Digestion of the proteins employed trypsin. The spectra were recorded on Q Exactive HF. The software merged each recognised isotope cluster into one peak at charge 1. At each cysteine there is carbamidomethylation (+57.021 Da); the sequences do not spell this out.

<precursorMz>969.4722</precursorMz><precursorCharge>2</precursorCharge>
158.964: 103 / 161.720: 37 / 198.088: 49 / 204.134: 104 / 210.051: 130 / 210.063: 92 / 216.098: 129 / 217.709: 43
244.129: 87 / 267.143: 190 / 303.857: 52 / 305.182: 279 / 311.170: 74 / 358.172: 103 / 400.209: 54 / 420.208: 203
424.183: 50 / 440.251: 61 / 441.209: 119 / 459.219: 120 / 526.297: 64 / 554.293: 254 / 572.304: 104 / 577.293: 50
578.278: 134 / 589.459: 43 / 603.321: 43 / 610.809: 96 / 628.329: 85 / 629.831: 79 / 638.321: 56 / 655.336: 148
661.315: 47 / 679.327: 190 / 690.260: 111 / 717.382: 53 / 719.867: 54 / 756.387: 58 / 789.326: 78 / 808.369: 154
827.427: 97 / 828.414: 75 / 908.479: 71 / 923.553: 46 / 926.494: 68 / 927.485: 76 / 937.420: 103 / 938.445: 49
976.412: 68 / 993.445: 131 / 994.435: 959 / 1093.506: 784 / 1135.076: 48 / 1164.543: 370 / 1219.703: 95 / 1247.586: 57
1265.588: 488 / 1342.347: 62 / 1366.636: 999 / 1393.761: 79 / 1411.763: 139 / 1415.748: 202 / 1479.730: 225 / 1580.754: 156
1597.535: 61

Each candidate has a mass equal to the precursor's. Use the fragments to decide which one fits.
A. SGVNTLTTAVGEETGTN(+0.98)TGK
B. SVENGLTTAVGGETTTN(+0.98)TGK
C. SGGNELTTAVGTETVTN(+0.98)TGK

SGVNTLTTAVGEETGTN(+0.98)TGK, choice A. How many b and y ions does each candidate match? 18 for A, 3 for B and 3 for C.

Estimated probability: 99%
Labelled peaks: internal NT-H2O 198.09, y2 204.13, internal NT 216.10, b3 244.13, y3 305.18, b4 358.17, y4 420.21, b5-H2O 441.21, b5 459.22, b6-H2O 554.29, b6 572.30, y6 578.28, b7-H2O 655.34, y7-H2O 661.32, y7 679.33, b8-H2O 756.39, y8 808.37, b9-H2O 827.43, b9-NH3 828.41, b10-H2O 926.49, b10-NH3 927.49, y9 937.42, y10-H2O 976.41, y10 994.44, y11 1093.51, y12 1164.54, y13-H2O 1247.59, y13 1265.59, y14 1366.64, y15 1479.73, y16 1580.75